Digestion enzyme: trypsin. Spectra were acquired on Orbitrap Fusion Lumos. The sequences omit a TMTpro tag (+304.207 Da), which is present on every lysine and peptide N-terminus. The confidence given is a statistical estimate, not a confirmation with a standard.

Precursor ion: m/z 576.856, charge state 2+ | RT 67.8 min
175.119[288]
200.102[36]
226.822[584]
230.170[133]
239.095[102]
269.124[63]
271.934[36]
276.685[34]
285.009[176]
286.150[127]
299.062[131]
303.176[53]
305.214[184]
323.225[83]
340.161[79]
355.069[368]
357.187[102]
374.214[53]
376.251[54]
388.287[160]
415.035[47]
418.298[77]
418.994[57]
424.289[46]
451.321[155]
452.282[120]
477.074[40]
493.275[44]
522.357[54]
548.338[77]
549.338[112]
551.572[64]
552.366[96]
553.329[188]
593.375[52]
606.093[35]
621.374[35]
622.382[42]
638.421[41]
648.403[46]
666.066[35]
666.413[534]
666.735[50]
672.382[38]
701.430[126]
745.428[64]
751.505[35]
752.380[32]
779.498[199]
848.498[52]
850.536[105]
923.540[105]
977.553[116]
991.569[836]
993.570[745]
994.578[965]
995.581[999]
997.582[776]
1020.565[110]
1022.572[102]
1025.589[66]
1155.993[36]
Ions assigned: {"y1 +R": 175.119, "y2 +Q": 303.176, "y3 +A": 374.214, "y6 +TLI": 701.430, "b1 +F": 452.282, "b2 +T": 553.329, "b3 +L": 666.413, "b4 +I": 779.498, "b5 +A": 850.536, "y2-NH3": 286.150, "y3-NH3": 357.187, "b3-H2O": 648.403, "a1": 424.289, "a3": 638.421, "a4": 751.505, "tag ion": 305.214}
Sequence: FTLIAQR
Conf.: 99%
PTMs: only the fixed ones
Chemical formula: C47[13C]7H90N12[15N]2O13
Theoretical neutral mass: 1151.6987 Da
Intensity explained: 22%
Measured neutral mass: 1151.697 Da
Stretches of unproven order: none